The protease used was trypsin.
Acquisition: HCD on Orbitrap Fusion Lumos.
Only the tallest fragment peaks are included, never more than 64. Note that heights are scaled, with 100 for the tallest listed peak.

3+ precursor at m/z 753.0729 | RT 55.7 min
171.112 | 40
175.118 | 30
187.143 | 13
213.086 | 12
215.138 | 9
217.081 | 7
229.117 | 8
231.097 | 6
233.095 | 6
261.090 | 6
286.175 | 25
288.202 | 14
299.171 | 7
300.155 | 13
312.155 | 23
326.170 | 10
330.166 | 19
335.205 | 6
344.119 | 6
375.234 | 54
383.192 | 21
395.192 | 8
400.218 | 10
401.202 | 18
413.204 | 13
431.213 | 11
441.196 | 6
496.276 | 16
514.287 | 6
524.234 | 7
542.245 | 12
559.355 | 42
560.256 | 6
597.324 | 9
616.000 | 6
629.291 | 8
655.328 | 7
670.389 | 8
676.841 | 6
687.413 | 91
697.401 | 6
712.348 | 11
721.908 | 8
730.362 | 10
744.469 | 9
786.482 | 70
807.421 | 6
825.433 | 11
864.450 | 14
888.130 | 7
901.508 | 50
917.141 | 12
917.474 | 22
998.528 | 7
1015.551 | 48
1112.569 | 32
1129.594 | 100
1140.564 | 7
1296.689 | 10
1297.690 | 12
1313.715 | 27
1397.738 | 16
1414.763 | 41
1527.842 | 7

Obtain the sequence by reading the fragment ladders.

A precursor at m/z 753.0729 with charge 3+ means a neutral mass of 2256.197 Da.

y series, reading in from the C-terminus, initial value water plus a proton (19.018):
y1 175.118: +156.100 = R
y2 288.202: +113.084 = L/I
y3 375.234: +87.032 = S
y? 559.355: +184.121 = perhaps A + L/I (order unknown)
y? 687.413: +128.058 = Q
y? 786.482: +99.069 = V
y? 901.508: +115.026 = D
y? 1015.551: +114.043 = N
y? 1129.594: +114.043 = N
y? 1313.715: +184.121 = perhaps A + L/I (order unknown)
y? 1414.763: +101.048 = T
y? 1527.842: +113.079 = L/I
Gap from the last y ion to MH+: 729.36 = unidentified residues

Reading from the N-terminal end, the b series starts at a proton (1.007):
b2 171.112: +170.105 = perhaps A + V, or G + L/I (order unknown)
b3 300.155: +129.043 = E
b4 401.202: +101.047 = T
b5 514.287: +113.085 = L/I
b7 730.362: +216.075 = perhaps C + L/I, or D + T, or E + S (order unknown)

Sequence with mass gaps: [170.105 Da]ETL[216.075 Da]LT[184.121 Da]NNDVQ[184.121 Da]SLR. I and L are not distinguished.

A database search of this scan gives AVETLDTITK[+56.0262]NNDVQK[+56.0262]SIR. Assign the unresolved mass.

AV accounts for the 170.105 gap (calc. 170.106).
DT accounts for the 216.075 gap (calc. 216.075).
K[+56.0262] accounts for the 184.121 gap (calc. 184.121).
K[+56.0262] accounts for the 184.121 gap (calc. 184.121).
The whole peptide comes to 2256.196 Da, against 2256.197 measured.

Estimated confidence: high
Identified fragments: y9 at 1129.594, y5 at 687.413, y6 at 786.482, y3 at 375.234, y7 at 901.508, y8 at 1015.551, y4 at 559.355, y11 at 1414.763, b2 at 171.112, y9-NH3 at 1112.569, y1 at 175.118, y10 at 1313.715, internal TK[+56.0262] at 286.175, internal VET-H2O at 312.155, b4-H2O at 383.192, internal VET at 330.166, b4 at 401.202, y11-NH3 at 1397.738, b5-H2O at 496.276, y2 at 288.202, b3 at 300.155, internal TL-CO at 187.143, internal ET-H2O at 213.086, y10-NH3 isotope at 1297.690, internal TLDT at 431.213, b7-H2O at 712.348, b8-H2O at 825.433, y10-NH3 at 1296.689, internal TK[+56.0262]N at 400.218, b7 at 730.362, internal TL at 215.138, y5-NH3 at 670.389, internal VE at 229.117, y8-NH3 at 998.528, internal K[+56.0262]N at 299.171, internal DT at 217.081, y12 at 1527.842, y5-H2O++ at 335.205, b5 at 514.287, internal NND at 344.119, internal ET at 231.097